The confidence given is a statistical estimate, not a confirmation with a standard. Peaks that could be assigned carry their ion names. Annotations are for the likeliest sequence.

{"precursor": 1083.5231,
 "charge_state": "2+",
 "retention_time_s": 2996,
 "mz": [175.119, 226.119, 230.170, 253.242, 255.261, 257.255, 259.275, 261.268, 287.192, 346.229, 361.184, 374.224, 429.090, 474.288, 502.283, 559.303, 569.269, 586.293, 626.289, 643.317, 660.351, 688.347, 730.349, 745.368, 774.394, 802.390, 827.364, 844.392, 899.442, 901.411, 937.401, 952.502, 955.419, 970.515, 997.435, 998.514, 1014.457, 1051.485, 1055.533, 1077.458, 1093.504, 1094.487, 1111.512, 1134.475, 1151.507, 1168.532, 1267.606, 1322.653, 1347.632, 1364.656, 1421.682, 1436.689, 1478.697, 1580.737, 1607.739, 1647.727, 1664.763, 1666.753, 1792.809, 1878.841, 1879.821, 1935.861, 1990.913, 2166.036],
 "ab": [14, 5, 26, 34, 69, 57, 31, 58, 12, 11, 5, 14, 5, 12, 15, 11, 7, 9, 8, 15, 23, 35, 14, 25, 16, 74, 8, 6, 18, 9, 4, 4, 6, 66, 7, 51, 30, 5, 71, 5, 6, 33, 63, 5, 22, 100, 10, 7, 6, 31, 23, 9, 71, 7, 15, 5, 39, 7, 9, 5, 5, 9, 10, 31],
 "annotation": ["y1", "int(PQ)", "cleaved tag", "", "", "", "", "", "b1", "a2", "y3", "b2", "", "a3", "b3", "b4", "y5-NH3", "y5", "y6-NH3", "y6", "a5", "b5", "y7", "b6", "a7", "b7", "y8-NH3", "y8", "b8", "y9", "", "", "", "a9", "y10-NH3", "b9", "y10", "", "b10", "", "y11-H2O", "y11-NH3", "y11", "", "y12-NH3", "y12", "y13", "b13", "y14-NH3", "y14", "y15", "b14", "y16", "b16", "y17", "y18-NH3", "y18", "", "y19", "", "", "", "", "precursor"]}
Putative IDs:
- [TMT6plex]-GSQGEGGPVGPP[Oxidation]GNSGPQGER, probability 90%
Calculated monoisotopic mass: 2165.0300 Da
Precursor mass error: +0.7 ppm
Backbone bonds with an ion: 18 of 20
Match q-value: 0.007
Organism: Mytilus galloprovincialis
Residues the ladder does not order: P17-Q18, G19-E20

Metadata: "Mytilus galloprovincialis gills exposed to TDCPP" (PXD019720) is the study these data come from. The sample analysed here came from Mytilus galloprovincialis. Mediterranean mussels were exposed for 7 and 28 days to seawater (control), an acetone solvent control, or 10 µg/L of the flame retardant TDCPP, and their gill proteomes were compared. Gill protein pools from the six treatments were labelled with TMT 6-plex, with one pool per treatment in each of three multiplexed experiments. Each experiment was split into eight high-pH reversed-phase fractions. Conditions of this sample: run type: fraction series; material: gills; mixed conditions: control, solvent control (acetone) and TDCPP 10 µg/L at 7 and 28 days; extract: high pH reversed-phase peptide fraction; fraction: fraction 1. The protease used was trypsin. Instrument = LTQ Orbitrap Elite.